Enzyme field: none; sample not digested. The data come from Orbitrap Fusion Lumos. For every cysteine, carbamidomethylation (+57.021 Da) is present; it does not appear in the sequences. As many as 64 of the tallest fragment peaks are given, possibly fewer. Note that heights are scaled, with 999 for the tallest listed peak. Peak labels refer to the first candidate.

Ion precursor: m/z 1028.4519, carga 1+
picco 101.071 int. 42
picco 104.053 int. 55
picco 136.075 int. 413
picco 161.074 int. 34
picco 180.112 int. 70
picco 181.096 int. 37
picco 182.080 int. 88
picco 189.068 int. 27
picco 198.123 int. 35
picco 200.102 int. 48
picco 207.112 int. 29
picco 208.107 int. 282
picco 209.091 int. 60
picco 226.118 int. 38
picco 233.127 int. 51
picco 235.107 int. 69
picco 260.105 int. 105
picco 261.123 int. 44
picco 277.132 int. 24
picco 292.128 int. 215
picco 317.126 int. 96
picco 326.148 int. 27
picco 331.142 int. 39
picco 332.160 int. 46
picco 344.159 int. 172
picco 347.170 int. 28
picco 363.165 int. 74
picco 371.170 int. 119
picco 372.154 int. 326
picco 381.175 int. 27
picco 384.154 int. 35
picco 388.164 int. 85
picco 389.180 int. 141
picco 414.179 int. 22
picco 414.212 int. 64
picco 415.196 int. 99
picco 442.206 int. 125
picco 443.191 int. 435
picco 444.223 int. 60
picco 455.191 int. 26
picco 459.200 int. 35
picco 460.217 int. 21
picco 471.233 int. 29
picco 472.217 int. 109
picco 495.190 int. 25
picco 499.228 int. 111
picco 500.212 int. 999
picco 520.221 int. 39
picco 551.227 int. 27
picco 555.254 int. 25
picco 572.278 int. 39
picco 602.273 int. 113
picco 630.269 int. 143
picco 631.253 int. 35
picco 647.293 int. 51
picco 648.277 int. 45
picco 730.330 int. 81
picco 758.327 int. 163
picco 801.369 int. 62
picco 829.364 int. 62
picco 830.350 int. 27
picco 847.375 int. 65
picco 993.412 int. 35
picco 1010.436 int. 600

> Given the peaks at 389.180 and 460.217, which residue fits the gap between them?
Delta = 71.037; match: alanine (A) (residue mass 71.037).

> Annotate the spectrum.
500.212,b5-NH3
1010.436,parent-H2O
443.191,b4-NH3
136.075,immonium Y
292.128,internal YAG
758.327,b7-H2O
630.269,b6-H2O
389.180,b3
442.206,b4-H2O
499.228,b5-H2O
260.105,internal MQ
317.126,internal GMQ
182.080,y1
388.164,internal AGMQ
363.165,y3-H2O
235.107,y2-H2O
847.375,b8
829.364,b8-H2O
104.053,immonium M
233.127,internal PY-CO
200.102,internal QA
332.160,internal PYA
648.277,b6
261.123,internal PY
101.071,a1
331.142,internal MQA
520.221,internal PYAGM
226.118,b2
198.123,a2
631.253,b6-NH3
161.074,internal GM-CO
189.068,internal GM
830.350,b8-NH3
381.175,y3
495.190,y4-NH3
460.217,b4

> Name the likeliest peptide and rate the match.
{"QPYAGMQAY": "firm"}

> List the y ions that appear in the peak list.
y1 and y3.